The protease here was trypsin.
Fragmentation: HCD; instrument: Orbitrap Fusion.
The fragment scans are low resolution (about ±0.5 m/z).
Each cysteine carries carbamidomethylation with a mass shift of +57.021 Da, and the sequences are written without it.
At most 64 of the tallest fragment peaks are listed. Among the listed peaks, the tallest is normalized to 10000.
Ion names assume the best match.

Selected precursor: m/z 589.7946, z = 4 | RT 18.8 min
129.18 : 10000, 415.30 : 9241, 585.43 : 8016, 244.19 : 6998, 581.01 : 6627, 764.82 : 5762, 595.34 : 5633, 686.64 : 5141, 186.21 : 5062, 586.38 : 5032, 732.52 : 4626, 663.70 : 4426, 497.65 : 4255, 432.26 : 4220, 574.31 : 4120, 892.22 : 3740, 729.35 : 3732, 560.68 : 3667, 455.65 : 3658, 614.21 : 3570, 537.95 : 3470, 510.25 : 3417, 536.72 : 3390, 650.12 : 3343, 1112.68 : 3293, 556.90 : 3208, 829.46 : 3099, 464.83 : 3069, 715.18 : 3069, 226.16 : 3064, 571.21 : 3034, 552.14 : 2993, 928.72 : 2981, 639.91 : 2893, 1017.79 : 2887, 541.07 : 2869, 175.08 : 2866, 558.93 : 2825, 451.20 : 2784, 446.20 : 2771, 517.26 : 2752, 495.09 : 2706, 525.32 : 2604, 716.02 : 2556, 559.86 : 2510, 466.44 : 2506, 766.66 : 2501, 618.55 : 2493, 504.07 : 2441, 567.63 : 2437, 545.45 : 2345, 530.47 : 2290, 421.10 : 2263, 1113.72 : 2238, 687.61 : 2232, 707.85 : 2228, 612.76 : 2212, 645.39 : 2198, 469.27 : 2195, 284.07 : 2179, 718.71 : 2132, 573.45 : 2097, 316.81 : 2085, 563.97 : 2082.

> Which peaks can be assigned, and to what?
| m/z | ion |
|---|---|
| 129.18 | y1-H2O |
| 175.08 | a2 |
| 226.16 | y2-H2O |
| 244.19 | y2 |
| 432.26 | y4 |
| 446.20 | b4 |
| 464.83 | b9++ |
| 510.25 | b15+++ |
| 525.32 | b5-H2O |
| 530.47 | b10++ |
| 556.90 | y12++ |
| 558.93 | b11++ |
| 574.31 | y6 |
| 585.43 | prec-H2O++++ |
| 614.21 | b6 |
| 645.39 | y7 |
| 715.18 | y15++ |
| 718.71 | y22+++ |
| 729.35 | b7 |
| 732.52 | y8 |
| 764.82 | b15++ |
| 829.46 | y9 |
| 892.22 | b18++ |

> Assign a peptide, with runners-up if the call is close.
- DSSRPADKAMGKPGEPSAAASTPK (0.99)